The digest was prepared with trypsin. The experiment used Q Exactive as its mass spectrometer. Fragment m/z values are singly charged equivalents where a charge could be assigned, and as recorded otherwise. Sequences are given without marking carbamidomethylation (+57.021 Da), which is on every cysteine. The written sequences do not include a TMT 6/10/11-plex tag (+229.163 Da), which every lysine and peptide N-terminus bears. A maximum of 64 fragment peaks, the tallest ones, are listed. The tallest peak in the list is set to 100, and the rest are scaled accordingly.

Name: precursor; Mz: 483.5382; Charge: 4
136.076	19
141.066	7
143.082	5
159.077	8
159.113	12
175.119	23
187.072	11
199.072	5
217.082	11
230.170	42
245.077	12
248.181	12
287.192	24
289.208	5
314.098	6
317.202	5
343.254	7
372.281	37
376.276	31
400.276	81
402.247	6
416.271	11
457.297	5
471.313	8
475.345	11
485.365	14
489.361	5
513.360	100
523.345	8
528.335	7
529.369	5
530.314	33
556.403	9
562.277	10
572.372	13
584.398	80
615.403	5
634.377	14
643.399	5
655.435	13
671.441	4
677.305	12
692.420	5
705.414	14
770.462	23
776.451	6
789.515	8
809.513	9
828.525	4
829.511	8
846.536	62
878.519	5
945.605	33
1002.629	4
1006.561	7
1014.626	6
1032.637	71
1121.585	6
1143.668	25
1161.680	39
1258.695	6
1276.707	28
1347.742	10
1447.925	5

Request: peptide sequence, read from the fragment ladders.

For precursor m/z 483.5382 and charge 4+: neutral mass 1930.124 Da.

y ions in order from the C-terminus, measured from water plus a proton (19.018):
y1 175.119: +156.101 = R
y(n) 789.515: +614.396 = a gap (residues unknown)
y(n) 846.536: +57.021 = G
y(n) 945.605: +99.069 = V
y(n) 1032.637: +87.032 = S
y(n) 1161.680: +129.043 = E
y(n) 1276.707: +115.027 = D
y(n) 1347.742: +71.035 = A
Difference between MH+ and the last y ion: 583.39 = a gap (residues unknown)

We read the b series from the N-terminus, starting from a proton (1.007):
b1 287.192: +286.185 = G with the terminal +229.16
b2 400.276: +113.084 = L/I
b3 513.360: +113.084 = L/I
b4 584.398: +71.038 = A
b5 655.435: +71.037 = A
b6 770.462: +115.027 = D

From these steps alone: GLLAADESVG[614.396]R. I and L are not distinguished.

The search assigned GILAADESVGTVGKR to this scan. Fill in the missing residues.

TVGK[TMT6plex] weighs 614.395, for the gap of 614.396.
Whole peptide: calculated 1930.125 Da, measured 1930.124.

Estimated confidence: near certain
Assigned peaks:
513.360	b3
400.276	b2
584.398	b4
1032.637	y8
846.536	y6
230.170	intact tag
1161.680	y9
372.281	a2
945.605	y7
1276.707	y10
1143.668	y9-H2O
287.192	b1
770.462	b6
175.119	y1
485.365	a3
572.372	y3-NH3
655.435	b5
245.077	int. DE
187.072	int. AD
217.082	int. ES
1347.742	y11
556.403	a4
829.511	y6-NH3
789.515	y5
159.077	int. GT
141.066	int. GT-H2O
1014.626	y8-H2O
1258.695	y10-H2O
199.072	int. ES-H2O
143.082	int. AA
615.403	int. TVGK
671.441	y4-NH3
828.525	y6-H2O